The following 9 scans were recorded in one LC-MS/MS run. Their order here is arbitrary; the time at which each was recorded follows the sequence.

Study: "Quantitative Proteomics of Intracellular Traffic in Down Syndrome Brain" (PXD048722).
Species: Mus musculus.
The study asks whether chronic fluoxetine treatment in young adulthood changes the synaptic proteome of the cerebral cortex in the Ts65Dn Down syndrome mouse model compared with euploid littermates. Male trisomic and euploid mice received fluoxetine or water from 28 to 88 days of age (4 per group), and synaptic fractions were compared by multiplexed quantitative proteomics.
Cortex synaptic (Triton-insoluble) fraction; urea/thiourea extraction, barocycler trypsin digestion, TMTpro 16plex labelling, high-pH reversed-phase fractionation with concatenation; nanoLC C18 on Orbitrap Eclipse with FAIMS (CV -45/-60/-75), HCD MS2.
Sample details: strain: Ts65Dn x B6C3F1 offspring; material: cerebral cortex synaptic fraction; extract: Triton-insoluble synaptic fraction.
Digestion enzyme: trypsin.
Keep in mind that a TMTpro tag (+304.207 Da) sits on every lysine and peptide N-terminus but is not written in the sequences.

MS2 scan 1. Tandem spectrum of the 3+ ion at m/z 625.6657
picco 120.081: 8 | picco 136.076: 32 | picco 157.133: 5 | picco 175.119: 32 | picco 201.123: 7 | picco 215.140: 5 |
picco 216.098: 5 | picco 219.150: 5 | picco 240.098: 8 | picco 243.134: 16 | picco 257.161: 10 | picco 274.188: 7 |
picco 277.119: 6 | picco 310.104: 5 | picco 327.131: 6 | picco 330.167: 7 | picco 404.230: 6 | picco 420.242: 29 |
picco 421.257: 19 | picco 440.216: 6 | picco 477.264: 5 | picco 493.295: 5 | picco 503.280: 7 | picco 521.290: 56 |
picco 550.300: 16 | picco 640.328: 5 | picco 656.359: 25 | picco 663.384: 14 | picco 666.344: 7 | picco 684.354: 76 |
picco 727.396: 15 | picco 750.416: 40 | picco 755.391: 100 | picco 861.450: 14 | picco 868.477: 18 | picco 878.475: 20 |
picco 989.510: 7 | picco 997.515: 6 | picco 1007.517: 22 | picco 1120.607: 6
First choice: DTYALEQSLEFVR (0.99)
Ion assignments: Imm-F at 120.081, Imm-Y at 136.076, y1 at 175.119, internal SL at 201.123, internal LE-CO at 215.140, internal QS at 216.098, internal LE at 243.134, y2-NH3 at 257.161, y2 at 274.188, internal EF at 277.119, internal SLE at 330.167, y3-NH3 at 404.230, b1 at 420.242, y3 at 421.257, a2 at 493.295, b2-H2O at 503.280, b2 at 521.290, y4 at 550.300, a3 at 656.359, y5 at 663.384, b3-H2O at 666.344, b3 at 684.354, a4 at 727.396, y6 at 750.416, b4 at 755.391, y7-NH3 at 861.450, b5 at 868.477, y7 at 878.475, y8-H2O at 989.510, b6 at 997.515, y8 at 1007.517, y9 at 1120.607
Retention time: 160.1 min

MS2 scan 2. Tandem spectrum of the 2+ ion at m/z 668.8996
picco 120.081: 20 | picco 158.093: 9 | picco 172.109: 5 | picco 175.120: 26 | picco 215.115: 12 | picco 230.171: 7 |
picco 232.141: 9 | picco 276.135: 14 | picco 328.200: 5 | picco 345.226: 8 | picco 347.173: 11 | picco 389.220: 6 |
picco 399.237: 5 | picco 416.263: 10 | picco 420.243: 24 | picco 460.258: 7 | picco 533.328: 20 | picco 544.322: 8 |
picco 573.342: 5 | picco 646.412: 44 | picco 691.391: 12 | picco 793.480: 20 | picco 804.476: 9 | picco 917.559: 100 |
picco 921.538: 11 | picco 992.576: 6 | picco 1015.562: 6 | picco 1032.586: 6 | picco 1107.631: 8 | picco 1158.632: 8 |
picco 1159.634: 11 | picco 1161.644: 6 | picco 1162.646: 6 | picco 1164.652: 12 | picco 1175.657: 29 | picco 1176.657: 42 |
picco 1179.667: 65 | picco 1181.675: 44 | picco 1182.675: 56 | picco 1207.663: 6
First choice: DLLFQALGR (0.99)
Ion assignments: Imm-F at 120.081, y1-NH3 at 158.093, y1 at 175.120, y2-NH3 at 215.115, y2 at 232.141, internal FQ at 276.135, y3-NH3 at 328.200, y3 at 345.226, internal FQA at 347.173, internal LFQ at 389.220, y4-NH3 at 399.237, y4 at 416.263, b1 at 420.243, internal LFQA at 460.258, b2 at 533.328, y5 at 544.322, b3 at 646.412, y6 at 691.391, b4 at 793.480, y7 at 804.476, y8 at 917.559, b5 at 921.538, b6 at 992.576
Retention time: 163.5 min

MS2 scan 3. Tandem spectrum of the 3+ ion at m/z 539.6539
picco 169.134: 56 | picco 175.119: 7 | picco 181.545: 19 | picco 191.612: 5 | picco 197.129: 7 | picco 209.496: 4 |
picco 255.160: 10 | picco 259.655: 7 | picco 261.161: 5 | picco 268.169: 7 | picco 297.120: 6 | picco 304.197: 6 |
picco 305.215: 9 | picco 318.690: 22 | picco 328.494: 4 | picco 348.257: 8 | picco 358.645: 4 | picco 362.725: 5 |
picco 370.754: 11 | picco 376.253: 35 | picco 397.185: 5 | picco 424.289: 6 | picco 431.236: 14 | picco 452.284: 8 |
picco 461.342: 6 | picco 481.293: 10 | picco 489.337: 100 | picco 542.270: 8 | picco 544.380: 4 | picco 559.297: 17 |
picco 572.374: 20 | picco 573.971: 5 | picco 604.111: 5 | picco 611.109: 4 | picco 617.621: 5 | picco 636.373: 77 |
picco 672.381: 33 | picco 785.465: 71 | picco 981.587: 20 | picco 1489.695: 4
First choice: ALM(ox)PVLLQGQAR (0.99)
Ion assignments: internal PV-CO at 169.134, y1 at 175.119, internal PV at 197.129, intact tag at 305.215, a1 at 348.257, b1 at 376.253, y4 at 431.236, a2 at 461.342, b2 at 489.337, y5-NH3 at 542.270, y5 at 559.297, b3-CH4SO at 572.374, b3 at 636.373, y6 at 672.381, y7 at 785.465, y9 at 981.587
Retention time: 128.8 min

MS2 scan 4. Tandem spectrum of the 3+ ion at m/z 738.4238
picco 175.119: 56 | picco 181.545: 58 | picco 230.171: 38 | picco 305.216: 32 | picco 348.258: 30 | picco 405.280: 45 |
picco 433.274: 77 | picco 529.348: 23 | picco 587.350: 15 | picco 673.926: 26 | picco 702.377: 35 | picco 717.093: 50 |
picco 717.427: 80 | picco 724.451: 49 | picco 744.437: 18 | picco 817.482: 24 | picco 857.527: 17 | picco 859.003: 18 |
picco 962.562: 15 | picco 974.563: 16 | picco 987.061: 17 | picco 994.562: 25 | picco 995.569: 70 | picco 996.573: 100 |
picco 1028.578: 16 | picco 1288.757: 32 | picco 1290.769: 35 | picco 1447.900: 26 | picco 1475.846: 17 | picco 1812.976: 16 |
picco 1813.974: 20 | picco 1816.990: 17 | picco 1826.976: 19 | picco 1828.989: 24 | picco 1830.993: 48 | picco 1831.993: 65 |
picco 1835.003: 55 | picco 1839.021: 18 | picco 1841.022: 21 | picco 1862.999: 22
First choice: QM(ox)ADTGKLNTLLQR (0.99)
Ion assignments: y1 at 175.119, intact tag at 305.216, a1 at 405.280, b1 at 433.274, y4 at 529.348, b3-CH4SO at 587.350, y9²⁺ at 673.926, b4-CH4SO at 702.377, parent-CH4SO³⁺ at 717.093, parent-CH4SO³⁺ M+1 at 717.427, y10²⁺ at 724.451, y6 at 744.437, y12²⁺ at 817.482, y7 at 857.527, y10 at 1447.900
Retention time: 117.0 min

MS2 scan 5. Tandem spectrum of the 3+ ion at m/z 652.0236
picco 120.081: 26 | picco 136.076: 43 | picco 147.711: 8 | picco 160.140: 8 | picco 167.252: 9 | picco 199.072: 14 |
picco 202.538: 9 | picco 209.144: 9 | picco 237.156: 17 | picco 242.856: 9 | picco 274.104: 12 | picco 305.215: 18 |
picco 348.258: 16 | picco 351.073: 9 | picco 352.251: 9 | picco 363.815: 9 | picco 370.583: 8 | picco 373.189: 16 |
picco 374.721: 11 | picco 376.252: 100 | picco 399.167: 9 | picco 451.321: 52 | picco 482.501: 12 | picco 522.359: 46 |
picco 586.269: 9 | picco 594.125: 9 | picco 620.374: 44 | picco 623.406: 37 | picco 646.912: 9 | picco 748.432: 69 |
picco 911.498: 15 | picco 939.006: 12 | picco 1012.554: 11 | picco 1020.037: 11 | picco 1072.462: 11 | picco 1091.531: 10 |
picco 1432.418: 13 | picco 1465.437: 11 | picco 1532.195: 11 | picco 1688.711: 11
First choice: APFQYSEGFTAK (0.99)
Ion assignments: Imm-F at 120.081, Imm-Y at 136.076, internal SEG at 274.104, intact tag at 305.215, a1 at 348.258, internal PFQ at 373.189, b1 at 376.252, y1 at 451.321, y2 at 522.359, b3 at 620.374, y3 at 623.406, b4 at 748.432, b5 at 911.498
Retention time: 141.1 min

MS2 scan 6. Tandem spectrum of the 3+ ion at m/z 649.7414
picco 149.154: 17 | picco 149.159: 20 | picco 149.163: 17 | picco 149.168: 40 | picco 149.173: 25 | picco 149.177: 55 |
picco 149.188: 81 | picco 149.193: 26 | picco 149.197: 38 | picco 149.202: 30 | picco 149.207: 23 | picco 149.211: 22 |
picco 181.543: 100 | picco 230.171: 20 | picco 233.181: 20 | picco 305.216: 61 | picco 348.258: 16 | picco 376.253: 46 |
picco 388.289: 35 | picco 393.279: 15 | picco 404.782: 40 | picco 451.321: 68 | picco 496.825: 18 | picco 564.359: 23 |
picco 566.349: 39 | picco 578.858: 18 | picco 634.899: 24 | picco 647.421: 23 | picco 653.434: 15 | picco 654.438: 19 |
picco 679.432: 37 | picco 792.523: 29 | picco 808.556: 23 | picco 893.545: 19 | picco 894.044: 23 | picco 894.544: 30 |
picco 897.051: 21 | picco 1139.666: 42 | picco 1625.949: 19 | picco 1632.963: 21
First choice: AKPSYLIDK (0.99)
Ion assignments: intact tag at 305.216, a1 at 348.258, b1 at 376.253, b2²⁺ at 404.782, y1 at 451.321, b4²⁺ at 496.825, y2 at 566.349, b6²⁺ at 634.899, y3 at 679.432, y4 at 792.523, b2 at 808.556, y7 at 1139.666
Retention time: 113.8 min

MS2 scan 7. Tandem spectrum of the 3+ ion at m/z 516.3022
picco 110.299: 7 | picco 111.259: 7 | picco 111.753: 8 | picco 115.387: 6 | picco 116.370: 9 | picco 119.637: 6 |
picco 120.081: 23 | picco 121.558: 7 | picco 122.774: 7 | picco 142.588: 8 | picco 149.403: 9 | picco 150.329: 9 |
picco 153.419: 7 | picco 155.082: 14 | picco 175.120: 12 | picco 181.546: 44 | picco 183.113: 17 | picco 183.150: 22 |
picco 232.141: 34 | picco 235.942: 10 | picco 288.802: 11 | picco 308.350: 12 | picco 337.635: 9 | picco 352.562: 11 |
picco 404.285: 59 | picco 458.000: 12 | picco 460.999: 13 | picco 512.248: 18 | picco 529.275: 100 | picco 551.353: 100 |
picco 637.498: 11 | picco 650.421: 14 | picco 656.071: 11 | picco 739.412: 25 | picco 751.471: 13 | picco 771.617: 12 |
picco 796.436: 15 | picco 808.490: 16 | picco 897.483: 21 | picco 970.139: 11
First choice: VFVTGPLPAEGR (0.99)
Ion assignments: Imm-F at 120.081, internal GP at 155.082, y1 at 175.120, y2 at 232.141, b1 at 404.285, y5-NH3 at 512.248, y5 at 529.275, b2 at 551.353, b3 at 650.421, y7 at 739.412, b4 at 751.471, y8 at 796.436, b5 at 808.490, y9 at 897.483
Retention time: 140.2 min

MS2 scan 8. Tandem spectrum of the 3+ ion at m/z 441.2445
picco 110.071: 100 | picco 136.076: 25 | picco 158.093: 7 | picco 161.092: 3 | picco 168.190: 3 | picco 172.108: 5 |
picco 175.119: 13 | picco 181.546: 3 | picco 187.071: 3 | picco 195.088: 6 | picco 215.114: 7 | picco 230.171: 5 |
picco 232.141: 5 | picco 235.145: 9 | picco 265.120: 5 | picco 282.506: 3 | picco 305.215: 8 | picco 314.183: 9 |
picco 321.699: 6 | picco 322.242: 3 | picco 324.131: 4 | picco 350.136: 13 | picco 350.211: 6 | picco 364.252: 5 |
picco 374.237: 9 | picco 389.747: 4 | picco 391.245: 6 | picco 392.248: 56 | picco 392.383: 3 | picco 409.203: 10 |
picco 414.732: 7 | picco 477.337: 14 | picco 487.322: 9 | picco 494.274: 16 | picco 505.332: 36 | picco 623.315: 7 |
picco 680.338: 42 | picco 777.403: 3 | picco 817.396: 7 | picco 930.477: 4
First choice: SLHGEYVGR (0.99)
Ion assignments: Imm-H at 110.071, Imm-Y at 136.076, y1-NH3 at 158.093, y1 at 175.119, internal GE at 187.071, internal HG at 195.088, y2-NH3 at 215.114, y2 at 232.141, intact tag at 305.215, y3-NH3 at 314.183, b3²⁺ at 321.699, internal HGE at 324.131, internal GEY at 350.136, b4²⁺ at 350.211, a1 at 364.252, b1 at 392.248, y7²⁺ at 409.203, b5²⁺ at 414.732, a2 at 477.337, b2-H2O at 487.322, y4 at 494.274, b2 at 505.332, y5 at 623.315, y6 at 680.338, y7 at 817.396, y8 at 930.477
Retention time: 42.6 min

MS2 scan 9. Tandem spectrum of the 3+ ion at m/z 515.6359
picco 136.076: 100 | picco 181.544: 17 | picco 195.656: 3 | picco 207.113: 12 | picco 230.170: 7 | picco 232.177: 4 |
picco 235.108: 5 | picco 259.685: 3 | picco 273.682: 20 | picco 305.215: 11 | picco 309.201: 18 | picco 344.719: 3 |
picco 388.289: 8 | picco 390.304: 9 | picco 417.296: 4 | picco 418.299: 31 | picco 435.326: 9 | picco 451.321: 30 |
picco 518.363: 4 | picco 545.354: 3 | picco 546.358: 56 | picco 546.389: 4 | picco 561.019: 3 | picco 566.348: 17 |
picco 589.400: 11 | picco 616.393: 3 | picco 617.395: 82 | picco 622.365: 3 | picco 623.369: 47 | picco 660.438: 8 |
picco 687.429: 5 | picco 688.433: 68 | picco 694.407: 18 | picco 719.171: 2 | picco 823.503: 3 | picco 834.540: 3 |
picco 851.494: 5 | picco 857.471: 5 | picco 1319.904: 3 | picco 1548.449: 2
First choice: LQAAYAGDK (0.99)
Ion assignments: Imm-Y at 136.076, internal AY-CO at 207.113, internal AY at 235.108, intact tag at 305.215, a1 at 390.304, b1 at 418.299, y1 at 451.321, a2 at 518.363, b2 at 546.358, y2 at 566.348, a3 at 589.400, b3 at 617.395, y3 at 623.369, a4 at 660.438, b4 at 688.433, y4 at 694.407, a5 at 823.503, b5 at 851.494, y5 at 857.471
Retention time: 94.2 min